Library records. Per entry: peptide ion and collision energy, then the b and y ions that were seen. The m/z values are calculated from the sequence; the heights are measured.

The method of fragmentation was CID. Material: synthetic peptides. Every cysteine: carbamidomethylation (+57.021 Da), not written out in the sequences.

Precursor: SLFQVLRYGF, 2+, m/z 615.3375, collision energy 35
201.123	3	b(2)
223.108	9	y(2)
348.192	6	b(3)
386.171	46	y(3)
422.756	4	b(7)(2+)
441.745	3	y(7)(2+)
476.250	25	b(4)
504.287	9	b(8)(2+)
515.279	68	y(8)(2+)
532.798	57	b(9)(2+)
542.272	52	y(4)
571.821	3	y(9)(2+)
575.319	29	b(5)
655.356	60	y(5)
688.403	24	b(6)
754.425	26	y(6)
844.504	100	b(7)
882.483	19	y(7)
1007.567	25	b(8)
1029.552	11	y(8)
1064.589	31	b(9)

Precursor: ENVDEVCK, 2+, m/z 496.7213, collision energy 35
147.113	11	y(1)
244.093	7	b(2)
307.143	52	y(2)
325.644	40	y(5)(2+)
343.161	3	b(3)
375.179	11	y(6)(2+)
406.212	54	y(3)
432.200	2	y(7)(2+)
458.188	2	b(4)
535.254	38	y(4)
587.231	2	b(5)
650.281	100	y(5)
686.299	4	b(6)
749.350	22	y(6)
846.330	5	b(7)
863.393	4	y(7)

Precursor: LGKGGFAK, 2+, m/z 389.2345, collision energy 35
147.113	15	y(1)
171.113	11	b(2)
218.150	6	y(2)
280.663	2	b(6)(2+)
299.208	6	b(3)
304.182	60	y(6)(2+)
332.692	84	y(7)(2+)
356.229	5	b(4)
365.218	3	y(3)
413.251	1	b(5)
422.240	8	y(4)
479.261	100	y(5)
560.319	8	b(6)
607.356	25	y(6)
631.356	41	b(7)
664.378	55	y(7)

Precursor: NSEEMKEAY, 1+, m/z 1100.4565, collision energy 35
331.125	2	b(3)
460.167	14	b(4)
510.256	15	y(4)
591.208	19	b(5)
641.296	13	y(5)
719.303	11	b(6)
770.339	7	y(6)
848.345	77	b(7)
899.382	5	y(7)
919.383	100	b(8)
986.414	3	y(8)

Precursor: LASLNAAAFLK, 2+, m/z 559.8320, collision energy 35
185.128	2	b(2)
260.197	8	y(2)
272.160	35	b(3)
367.713	5	y(7)(2+)
385.245	17	b(4)
407.265	19	y(3)
424.255	18	y(8)(2+)
467.771	2	y(9)(2+)
478.302	22	y(4)
499.287	9	b(5)
503.290	100	y(10)(2+)
549.340	22	y(5)
570.325	3	b(6)
620.377	20	y(6)
641.362	4	b(7)
712.399	6	b(8)
734.420	56	y(7)
847.504	38	y(8)
859.467	7	b(9)
934.536	2	y(9)
972.551	10	b(10)